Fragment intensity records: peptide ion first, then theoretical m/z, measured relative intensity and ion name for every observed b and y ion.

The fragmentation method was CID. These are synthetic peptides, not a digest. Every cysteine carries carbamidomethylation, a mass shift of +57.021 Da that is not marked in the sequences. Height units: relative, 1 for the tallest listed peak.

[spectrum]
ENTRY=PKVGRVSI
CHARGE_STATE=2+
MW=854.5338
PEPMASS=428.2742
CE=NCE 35
| MZ | Relative | ion |
| :--- | :--- | :--- |
| 758.488 | 0.07 | y7 |
| 637.414 | 0.02 | b6 |
| 630.393 | 1.00 | y6 |
| 538.346 | 0.01 | b5 |
| 531.325 | 0.31 | y5 |
| 379.748 | 0.28 | y7^2+ |
| 362.727 | 0.09 | b7^2+ |
| 325.223 | 0.12 | b3 |
| 319.211 | 0.02 | b6^2+ |
| 226.155 | 0.30 | b2 |
| 219.134 | 0.01 | y2 |

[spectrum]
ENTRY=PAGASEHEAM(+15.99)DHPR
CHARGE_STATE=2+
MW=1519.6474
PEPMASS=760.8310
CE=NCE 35
| MZ | Relative | ion |
| :--- | :--- | :--- |
| 1249.490 | 0.22 | b12 |
| 1224.506 | 0.09 | y10 |
| 1137.474 | 0.09 | y9 |
| 1112.431 | 1.00 | b11 |
| 1008.432 | 0.31 | y8 |
| 997.404 | 0.03 | b10 |
| 871.373 | 0.16 | y7 |
| 850.369 | 0.09 | b9 |
| 779.332 | 0.16 | b8 |
| 742.330 | 0.41 | y6 |
| 712.305 | 0.25 | y13^2+ |
| 676.786 | 0.19 | y12^2+ |
| 671.293 | 0.06 | y5 |
| 650.289 | 0.16 | b7 |
| 648.275 | 0.03 | y11^2+ |
| 612.757 | 0.06 | y10^2+ |
| 524.258 | 0.06 | y4 |
| 513.230 | 0.06 | b6 |
| 409.231 | 0.75 | y3 |
| 272.172 | 0.16 | y2 |

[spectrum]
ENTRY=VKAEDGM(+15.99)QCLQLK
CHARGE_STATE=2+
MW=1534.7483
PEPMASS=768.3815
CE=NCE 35
| MZ | Relative | ion |
| :--- | :--- | :--- |
| 1389.650 | 0.11 | b12 |
| 1308.592 | 0.55 | y11 |
| 1276.566 | 0.16 | b11 |
| 1237.555 | 0.18 | y10 |
| 1148.507 | 0.12 | b10 |
| 1108.513 | 0.29 | y9 |
| 1035.423 | 0.05 | b9 |
| 993.486 | 1.00 | y8 |
| 936.464 | 0.06 | y7 |
| 875.393 | 0.06 | b8 |
| 789.429 | 0.09 | y6 |
| 747.334 | 0.05 | b7 |
| 718.847 | 0.29 | y12^2+ |
| 695.329 | 0.06 | b12^2+ |
| 661.370 | 0.14 | y5 |
| 654.800 | 0.06 | y11^2+ |
| 638.787 | 0.06 | b11^2+ |
| 600.299 | 0.02 | b6 |
| 574.757 | 0.02 | b10^2+ |
| 554.760 | 0.01 | y9^2+ |
| 543.277 | 0.68 | b5 |
| 501.340 | 0.08 | y4 |
| 497.246 | 0.02 | y8^2+ |
| 428.250 | 0.06 | b4 |
| 388.255 | 0.06 | y3 |
| 299.208 | 0.04 | b3 |
| 260.197 | 0.06 | y2 |
| 228.171 | 0.07 | b2 |

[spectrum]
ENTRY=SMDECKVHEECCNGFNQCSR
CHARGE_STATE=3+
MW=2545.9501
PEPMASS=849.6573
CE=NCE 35
| MZ | Relative | ion |
| :--- | :--- | :--- |
| 1560.562 | 0.08 | y12 |
| 1431.520 | 0.10 | y11 |
| 1302.477 | 0.15 | y10 |
| 1245.487 | 0.15 | b10 |
| 1164.946 | 0.25 | y18^2+ |
| 1143.411 | 0.10 | b18^2+ |
| 1142.447 | 0.27 | y9 |
| 1116.445 | 0.10 | b9 |
| 1107.433 | 0.06 | y17^2+ |
| 1063.395 | 0.08 | b17^2+ |
| 1042.911 | 0.15 | y16^2+ |
| 999.366 | 0.10 | b16^2+ |
| 987.402 | 0.25 | b8 |
| 982.416 | 0.25 | y8 |
| 962.896 | 0.12 | y15^2+ |
| 942.344 | 0.19 | b15^2+ |
| 898.849 | 0.21 | y14^2+ |
| 868.373 | 0.42 | y7 |
| 840.299 | 1.00 | b13^2+ |
| 811.352 | 0.29 | y6 |
| 783.278 | 0.29 | b12^2+ |
| 780.785 | 0.10 | y12^2+ |
| 751.275 | 0.21 | b6 |
| 716.264 | 0.12 | y11^2+ |
| 703.263 | 0.44 | b11^2+ |
| 664.283 | 0.52 | y5 |
| 651.742 | 0.06 | y10^2+ |
| 623.180 | 0.21 | b5 |
| 571.727 | 0.08 | y9^2+ |
| 558.726 | 0.10 | b9^2+ |
| 550.240 | 0.23 | y4 |
| 494.205 | 0.06 | b8^2+ |
| 491.712 | 0.04 | y8^2+ |
| 463.149 | 0.06 | b4 |
| 422.182 | 0.15 | y3 |
| 406.179 | 0.04 | y6^2+ |
| 334.107 | 0.04 | b3 |
| 275.624 | 0.02 | y4^2+ |

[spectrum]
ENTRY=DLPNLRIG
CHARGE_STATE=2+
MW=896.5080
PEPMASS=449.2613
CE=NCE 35
| MZ | Relative | ion |
| :--- | :--- | :--- |
| 709.399 | 0.04 | b6 |
| 669.404 | 0.22 | y6 |
| 572.352 | 0.02 | y5 |
| 553.298 | 0.01 | b5 |
| 440.214 | 0.08 | b4 |
| 411.745 | 0.07 | b7^2+ |
| 355.203 | 0.01 | b6^2+ |
| 345.224 | 0.02 | y3 |
| 335.206 | 1.00 | y6^2+ |
| 229.118 | 0.08 | b2 |
| 189.123 | 0.02 | y2 |

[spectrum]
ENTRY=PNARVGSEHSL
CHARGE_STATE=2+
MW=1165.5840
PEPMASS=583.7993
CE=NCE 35
| MZ | Relative | ion |
| :--- | :--- | :--- |
| 1069.538 | 0.01 | y10 |
| 955.496 | 0.08 | y9 |
| 948.465 | 0.09 | b9 |
| 811.406 | 0.37 | b8 |
| 728.357 | 0.04 | y7 |
| 682.363 | 0.07 | b7 |
| 629.289 | 0.08 | y6 |
| 595.331 | 0.03 | b6 |
| 572.267 | 0.14 | y5 |
| 538.310 | 0.10 | b5 |
| 535.273 | 0.08 | y10^2+ |
| 518.252 | 1.00 | b10^2+ |
| 485.235 | 0.05 | y4 |
| 478.251 | 0.02 | y9^2+ |
| 474.736 | 0.84 | b9^2+ |
| 442.733 | 0.05 | y8^2+ |
| 439.241 | 0.08 | b4 |
| 356.193 | 0.10 | y3 |
| 298.169 | 0.02 | b6^2+ |
| 283.140 | 0.02 | b3 |
| 219.134 | 0.03 | y2 |
| 212.103 | 0.05 | b2 |

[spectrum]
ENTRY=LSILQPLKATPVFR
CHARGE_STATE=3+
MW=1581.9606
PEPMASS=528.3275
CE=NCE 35
| MZ | Relative | ion |
| :--- | :--- | :--- |
| 1065.667 | 0.02 | b10 |
| 964.619 | 0.02 | b9 |
| 765.487 | 0.02 | b7 |
| 735.446 | 0.43 | y13^2+ |
| 691.930 | 1.00 | y12^2+ |
| 690.393 | 0.05 | y6 |
| 652.403 | 0.02 | b6 |
| 635.388 | 0.45 | y11^2+ |
| 619.356 | 0.13 | y5 |
| 581.863 | 0.02 | b11^2+ |
| 578.846 | 0.13 | y10^2+ |
| 555.350 | 0.06 | b5 |
| 533.337 | 0.17 | b10^2+ |
| 518.309 | 0.43 | y4 |
| 514.816 | 0.20 | y9^2+ |
| 482.813 | 0.09 | b9^2+ |
| 466.290 | 0.02 | y8^2+ |
| 447.295 | 0.02 | b8^2+ |
| 427.292 | 0.05 | b4 |
| 421.256 | 0.02 | y3 |
| 409.748 | 0.06 | y7^2+ |
| 322.187 | 0.01 | y2 |
| 314.207 | 0.05 | b3 |
| 310.182 | 0.01 | y5^2+ |
| 259.658 | 0.09 | y4^2+ |
| 201.123 | 0.11 | b2 |
| 175.119 | 0.01 | y1 |

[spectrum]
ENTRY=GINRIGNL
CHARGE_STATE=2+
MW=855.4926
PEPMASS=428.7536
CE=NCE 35
| MZ | Relative | ion |
| :--- | :--- | :--- |
| 725.405 | 0.27 | b7 |
| 686.394 | 1.00 | y6 |
| 611.362 | 0.23 | b6 |
| 572.352 | 0.10 | y5 |
| 554.341 | 0.60 | b5 |
| 441.257 | 0.49 | b4 |
| 416.250 | 0.41 | y4 |
| 400.243 | 0.03 | y7^2+ |
| 363.206 | 0.34 | b7^2+ |
| 343.701 | 0.06 | y6^2+ |
| 303.166 | 0.27 | y3 |
| 286.679 | 0.09 | y5^2+ |
| 285.156 | 0.09 | b3 |
| 246.145 | 0.13 | y2 |
| 171.113 | 0.24 | b2 |
| 132.102 | 0.08 | y1 |

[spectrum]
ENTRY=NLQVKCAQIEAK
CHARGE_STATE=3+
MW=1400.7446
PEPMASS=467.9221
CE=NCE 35
| MZ | Relative | ion |
| :--- | :--- | :--- |
| 942.483 | 0.03 | b8 |
| 819.403 | 0.25 | y7 |
| 814.424 | 0.09 | b7 |
| 743.387 | 0.09 | b6 |
| 659.372 | 0.45 | y6 |
| 644.358 | 0.64 | y11^2+ |
| 628.327 | 0.19 | b11^2+ |
| 592.808 | 0.39 | b10^2+ |
| 588.335 | 1.00 | y5 |
| 583.356 | 0.18 | b5 |
| 528.287 | 0.12 | b9^2+ |
| 523.787 | 0.14 | y9^2+ |
| 474.253 | 0.13 | y8^2+ |
| 471.745 | 0.02 | b8^2+ |
| 460.277 | 0.64 | y4 |
| 455.261 | 0.18 | b4 |
| 410.205 | 0.48 | y7^2+ |
| 407.716 | 0.26 | b7^2+ |
| 372.197 | 0.26 | b6^2+ |
| 356.193 | 0.06 | b3 |
| 347.193 | 0.21 | y3 |
| 330.190 | 0.11 | y6^2+ |
| 294.671 | 0.08 | y5^2+ |
| 292.182 | 0.22 | b5^2+ |
| 230.642 | 0.01 | y4^2+ |
| 228.134 | 0.06 | b2 |
| 218.150 | 0.42 | y2 |
| 147.113 | 0.07 | y1 |

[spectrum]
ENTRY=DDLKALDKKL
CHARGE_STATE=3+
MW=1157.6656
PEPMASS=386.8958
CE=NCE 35
| MZ | Relative | ion |
| :--- | :--- | :--- |
| 771.388 | 0.08 | b7 |
| 687.440 | 0.08 | y6 |
| 656.361 | 0.22 | b6 |
| 616.403 | 0.03 | y5 |
| 543.277 | 0.12 | b5 |
| 522.327 | 0.35 | y9^2+ |
| 514.293 | 0.53 | b9^2+ |
| 503.319 | 0.21 | y4 |
| 472.240 | 0.10 | b4 |
| 464.813 | 1.00 | y8^2+ |
| 450.245 | 0.05 | b8^2+ |
| 408.271 | 0.28 | y7^2+ |
| 386.198 | 0.01 | b7^2+ |
| 344.145 | 0.24 | b3 |
| 328.684 | 0.10 | b6^2+ |
| 308.705 | 0.59 | y5^2+ |
| 272.142 | 0.09 | b5^2+ |
| 260.197 | 0.06 | y2 |
| 252.163 | 0.04 | y4^2+ |
| 231.061 | 0.24 | b2 |
| 194.650 | 0.13 | y3^2+ |
| 132.102 | 0.03 | y1 |